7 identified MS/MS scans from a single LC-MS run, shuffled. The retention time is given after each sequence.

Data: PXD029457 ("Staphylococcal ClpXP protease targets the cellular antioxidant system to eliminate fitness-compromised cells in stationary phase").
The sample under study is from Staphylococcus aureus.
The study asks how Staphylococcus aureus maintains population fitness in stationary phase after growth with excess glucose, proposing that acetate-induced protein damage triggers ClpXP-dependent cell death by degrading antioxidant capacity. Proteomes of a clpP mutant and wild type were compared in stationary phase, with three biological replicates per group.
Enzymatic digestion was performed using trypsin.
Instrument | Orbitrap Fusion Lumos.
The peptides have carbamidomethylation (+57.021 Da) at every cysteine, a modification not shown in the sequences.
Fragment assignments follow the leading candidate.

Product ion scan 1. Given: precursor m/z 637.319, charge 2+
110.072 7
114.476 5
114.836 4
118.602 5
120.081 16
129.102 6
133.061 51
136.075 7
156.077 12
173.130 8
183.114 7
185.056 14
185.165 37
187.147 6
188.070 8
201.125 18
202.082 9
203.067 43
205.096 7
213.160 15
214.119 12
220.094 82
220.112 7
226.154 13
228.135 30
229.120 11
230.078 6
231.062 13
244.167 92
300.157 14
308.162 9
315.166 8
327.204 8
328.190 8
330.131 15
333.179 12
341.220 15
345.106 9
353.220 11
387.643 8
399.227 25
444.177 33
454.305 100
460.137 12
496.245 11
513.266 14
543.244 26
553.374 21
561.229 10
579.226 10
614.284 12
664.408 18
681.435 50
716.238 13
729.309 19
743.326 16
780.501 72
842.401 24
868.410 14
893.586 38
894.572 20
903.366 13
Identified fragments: 133.061 (y1 +N) | 220.094 (y2 +S) | 333.179 (y3 +I) | 231.062 (b2 +DD) | 330.131 (b3 +V) | 444.177 (b4 +N) | 543.244 (b5 +V) | 614.284 (b6 +A) | 729.309 (b7 +D) | 842.401 (b8 +L) | 202.082 (y2-H2O) | 315.166 (y3-H2O) | 203.067 (a2) | 300.157 (int. ADL) | 328.190 (int. DLV) | 399.227 (int. VADL)
Interpretation: DDVNVADLVISN
Confidence: 99%
Recorded at 118.8 min

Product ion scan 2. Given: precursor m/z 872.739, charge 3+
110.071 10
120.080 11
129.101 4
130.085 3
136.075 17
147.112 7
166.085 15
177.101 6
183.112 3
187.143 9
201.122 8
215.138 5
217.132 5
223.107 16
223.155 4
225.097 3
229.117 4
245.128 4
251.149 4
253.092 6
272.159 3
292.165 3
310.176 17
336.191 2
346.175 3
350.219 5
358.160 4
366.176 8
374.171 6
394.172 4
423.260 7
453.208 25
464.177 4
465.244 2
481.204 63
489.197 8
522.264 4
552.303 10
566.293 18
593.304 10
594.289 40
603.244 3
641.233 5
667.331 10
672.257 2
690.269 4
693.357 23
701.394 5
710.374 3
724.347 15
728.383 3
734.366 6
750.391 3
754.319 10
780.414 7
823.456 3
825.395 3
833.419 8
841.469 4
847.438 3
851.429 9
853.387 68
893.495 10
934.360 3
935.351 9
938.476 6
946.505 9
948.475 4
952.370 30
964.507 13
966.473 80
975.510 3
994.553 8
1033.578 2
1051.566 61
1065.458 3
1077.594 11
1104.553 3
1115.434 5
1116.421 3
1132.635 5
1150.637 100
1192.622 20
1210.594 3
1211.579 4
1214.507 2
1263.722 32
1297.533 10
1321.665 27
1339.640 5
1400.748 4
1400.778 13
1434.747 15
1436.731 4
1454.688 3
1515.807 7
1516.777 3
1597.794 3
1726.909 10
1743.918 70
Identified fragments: 166.085 (y1 +F) | 223.107 (y2 +G) | 336.191 (y3 +I) | 350.219 (b3 +LVH) | 522.264 (b5 +GD) | 593.304 (b6 +A) | 724.347 (b7 +M) | 853.387 (b8 +E) | 966.473 (b9 +L) | 1210.594 (b11 +PF) | 1339.640 (b12 +E) | 1454.688 (b13 +D) | 948.475 (b9-H2O) | 825.395 (a8) | 938.476 (a9) | 272.159 (int. TIG) | 374.171 (int. PFE) | 464.177 (int. DNSF) | 489.197 (int. PFED) | 603.244 (int. PFEDN) | 690.269 (int. PFEDNS) | 110.071 (imm. H) | 120.080 (imm. F) | 136.075 (imm. Y)
Interpretation: LVHGDAMELPFEDNSFDYVTIGF
Confidence: 99%
Recorded at 130.6 min

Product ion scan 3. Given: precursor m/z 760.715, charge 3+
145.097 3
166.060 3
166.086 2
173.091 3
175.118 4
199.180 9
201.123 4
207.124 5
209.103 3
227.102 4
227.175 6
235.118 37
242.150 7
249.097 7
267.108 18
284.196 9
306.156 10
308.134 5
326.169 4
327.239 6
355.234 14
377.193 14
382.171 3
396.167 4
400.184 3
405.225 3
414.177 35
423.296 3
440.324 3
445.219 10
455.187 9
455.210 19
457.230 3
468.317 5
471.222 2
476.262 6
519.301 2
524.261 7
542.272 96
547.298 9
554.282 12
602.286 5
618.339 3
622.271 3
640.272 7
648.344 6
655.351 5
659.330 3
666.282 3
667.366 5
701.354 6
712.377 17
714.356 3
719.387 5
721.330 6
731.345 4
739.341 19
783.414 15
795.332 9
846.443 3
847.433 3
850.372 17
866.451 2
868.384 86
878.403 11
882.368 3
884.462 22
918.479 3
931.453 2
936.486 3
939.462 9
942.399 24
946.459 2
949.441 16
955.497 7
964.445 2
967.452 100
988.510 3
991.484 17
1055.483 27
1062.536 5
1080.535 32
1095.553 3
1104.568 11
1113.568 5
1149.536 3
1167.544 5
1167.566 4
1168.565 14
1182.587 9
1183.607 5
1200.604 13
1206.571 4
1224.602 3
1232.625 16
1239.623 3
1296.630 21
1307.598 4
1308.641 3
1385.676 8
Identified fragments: 166.086 (y1 +F) | 445.219 (y4 +HAA) | 542.272 (y5 +P) | 655.351 (y6 +I) | 712.377 (y7 +G) | 783.414 (y8 +A) | 884.462 (y9 +T) | 955.497 (y10 +A) | 1113.568 (y12 +GT) | 1200.604 (y13 +S) | 267.108 (b2 +EH) | 414.177 (b3 +F) | 640.272 (b5 +PE) | 739.341 (b6 +V) | 868.384 (b7 +E) | 967.452 (b8 +V) | 1080.535 (b9 +I) | 1167.566 (b10 +S) | 866.451 (y9-H2O) | 1095.553 (y12-H2O) | 1182.587 (y13-H2O) | 648.344 (y14-H2O^2) | 249.097 (b2-H2O) | 396.167 (b3-H2O) | 721.330 (b6-H2O) | 850.372 (b7-H2O) | 949.441 (b8-H2O) | 1206.571 (b11-H2O) | 939.462 (a8) | 145.097 (int. TA-CO) | 173.091 (int. TA) | 201.123 (int. IS) | 207.124 (int. PH-CO) | 209.103 (int. HA) | 227.102 (int. PE) | 235.118 (int. PH) | 242.150 (int. AGI) | 306.156 (int. PHA) | 326.169 (int. PEV) | 377.193 (int. PHAA) | 405.225 (int. GIPH) | 455.210 (int. PEVE) | 457.230 (int. EVEV) | 554.282 (int. PEVEV) | 667.366 (int. PEVEVI)
Interpretation: EHFPEVEVISGTATAGIPHAAF
Confidence: 99%
Recorded at 100.5 min

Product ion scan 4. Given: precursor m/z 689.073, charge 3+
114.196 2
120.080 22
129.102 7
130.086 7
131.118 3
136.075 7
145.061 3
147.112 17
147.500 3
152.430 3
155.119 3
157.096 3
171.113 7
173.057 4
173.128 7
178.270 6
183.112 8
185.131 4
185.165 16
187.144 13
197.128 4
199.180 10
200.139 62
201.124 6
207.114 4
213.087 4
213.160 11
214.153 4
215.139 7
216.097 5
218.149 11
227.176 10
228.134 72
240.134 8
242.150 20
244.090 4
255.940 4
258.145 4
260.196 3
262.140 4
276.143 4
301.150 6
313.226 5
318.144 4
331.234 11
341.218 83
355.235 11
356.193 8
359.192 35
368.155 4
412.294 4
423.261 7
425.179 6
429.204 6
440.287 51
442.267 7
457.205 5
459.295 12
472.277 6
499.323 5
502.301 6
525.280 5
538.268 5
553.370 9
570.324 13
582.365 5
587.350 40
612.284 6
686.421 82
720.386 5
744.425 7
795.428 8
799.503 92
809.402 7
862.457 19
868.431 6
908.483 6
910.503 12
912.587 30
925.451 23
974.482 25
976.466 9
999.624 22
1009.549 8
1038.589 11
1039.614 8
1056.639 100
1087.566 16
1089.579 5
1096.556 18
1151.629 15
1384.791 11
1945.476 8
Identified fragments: 147.112 (y1 +K) | 218.149 (y2 +A) | 331.234 (y3 +L) | 459.295 (y4 +Q) | 587.350 (y5 +Q) | 686.421 (y6 +V) | 799.503 (y7 +L) | 912.587 (y8 +L) | 999.624 (y9 +S) | 1056.639 (y10 +G) | 1384.791 (y14) | 228.134 (b2 +NI) | 341.218 (b3 +L) | 440.287 (b4 +V) | 553.370 (b5 +I) | 910.503 (b10) | 129.102 (y1-H2O) | 130.086 (y1-NH3) | 201.124 (y2-NH3) | 442.267 (y4-NH3) | 570.324 (y5-NH3) | 1039.614 (y10-NH3) | 423.261 (b4-NH3) | 200.139 (a2) | 313.226 (a3) | 412.294 (a4) | 145.061 (int. GS) | 157.096 (int. GV) | 171.113 (int. IG) | 173.057 (int. N(deam)G) | 185.165 (int. LV-CO) | 199.180 (int. IL-CO) | 213.160 (int. LV) | 214.153 (int. QL-CO) | 227.176 (int. IL) | 240.134 (int. GSL-H2O) | 242.150 (int. QL) | 244.090 (int. GAN(deam)) | 258.145 (int. GSL) | 301.150 (int. GVGS) | 356.193 (int. VQQ)
Interpretation: NILVIGAN(deam)GGVGSLLVQQLAK
Confidence: 95%
Recorded at 126.2 min

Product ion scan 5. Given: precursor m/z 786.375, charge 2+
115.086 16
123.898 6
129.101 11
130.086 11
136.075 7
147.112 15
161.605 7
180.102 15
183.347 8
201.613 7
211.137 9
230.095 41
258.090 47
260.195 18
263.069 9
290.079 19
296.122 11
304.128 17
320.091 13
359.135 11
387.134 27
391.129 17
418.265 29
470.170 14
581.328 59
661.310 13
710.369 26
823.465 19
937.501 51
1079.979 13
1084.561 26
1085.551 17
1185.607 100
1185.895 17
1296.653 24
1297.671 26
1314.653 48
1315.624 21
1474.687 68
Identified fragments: 147.112 (y1 +K) | 260.195 (y2 +L) | 418.265 (y4 +GT) | 581.328 (y5 +Y) | 710.369 (y6 +E) | 823.465 (y7 +L) | 937.501 (y8 +N) | 1084.561 (y9 +F) | 1185.607 (y10 +T) | 1314.653 (y11 +E) | 1474.687 (y12 +C) | 258.090 (b2 +PC) | 387.134 (b3 +E) | 129.101 (y1-H2O) | 130.086 (y1-NH3) | 1296.653 (y11-H2O) | 470.170 (b4-H2O) | 230.095 (a2) | 359.135 (a3) | 290.079 (int. CE) | 391.129 (int. CET) | 136.075 (imm. Y)
Interpretation: PCETFNLEYGTLK
Confidence: 99%
Recorded at 63.5 min

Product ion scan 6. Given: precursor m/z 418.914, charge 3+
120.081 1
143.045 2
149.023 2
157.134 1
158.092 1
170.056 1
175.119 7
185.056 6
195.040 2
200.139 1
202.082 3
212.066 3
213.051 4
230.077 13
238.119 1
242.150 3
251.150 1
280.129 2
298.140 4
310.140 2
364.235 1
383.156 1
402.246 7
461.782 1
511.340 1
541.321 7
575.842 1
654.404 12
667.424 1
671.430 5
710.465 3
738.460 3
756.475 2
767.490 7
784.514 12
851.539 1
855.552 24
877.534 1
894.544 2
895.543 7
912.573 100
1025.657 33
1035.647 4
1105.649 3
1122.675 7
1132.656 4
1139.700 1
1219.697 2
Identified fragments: 175.119 (y1 +R) | 402.246 (y4 +GVA) | 671.430 (y6 +LR) | 784.514 (y7 +L) | 855.552 (y8 +A) | 912.573 (y9 +G) | 1025.657 (y10 +I) | 1139.700 (y11 +N) | 230.077 (b2 +DN) | 158.092 (y1-NH3) | 541.321 (y5-NH3) | 654.404 (y6-NH3) | 767.490 (y7-NH3) | 895.543 (y9-NH3) | 1122.675 (y11-NH3) | 212.066 (b2-H2O) | 213.051 (b2-NH3) | 383.156 (b4-NH3) | 202.082 (a2) | 242.150 (int. IGA)
Interpretation: DNIGALLRGVAR
Confidence: 99%
Recorded at 57.7 min

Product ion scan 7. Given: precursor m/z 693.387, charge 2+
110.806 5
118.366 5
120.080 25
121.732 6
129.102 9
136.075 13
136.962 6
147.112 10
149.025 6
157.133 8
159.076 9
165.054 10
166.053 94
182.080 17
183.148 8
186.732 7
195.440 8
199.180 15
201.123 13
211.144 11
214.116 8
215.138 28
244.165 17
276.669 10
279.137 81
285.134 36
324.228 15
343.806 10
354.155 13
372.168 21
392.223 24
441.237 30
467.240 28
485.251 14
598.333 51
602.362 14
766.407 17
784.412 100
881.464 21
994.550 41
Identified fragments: 166.053 (y1 +M(ox)) | 279.137 (y2 +L) | 392.223 (y3 +L) | 602.362 (y5 +PI) | 285.134 (b2 +FH) | 372.168 (b3 +S) | 485.251 (b4 +I) | 598.333 (b5 +I) | 784.412 (b6 +W) | 881.464 (b7 +P) | 441.237 (b7^2) | 994.550 (b8 +I) | 215.138 (y2-CH4SO) | 354.155 (b3-H2O) | 467.240 (b4-H2O) | 766.407 (b6-H2O) | 183.148 (int. PI-CO) | 201.123 (int. SI) | 211.144 (int. PI) | 324.228 (int. PIL) | 120.080 (imm. F)
Interpretation: FHSIIWPILLM(ox)
Confidence: 99%
Recorded at 128.1 min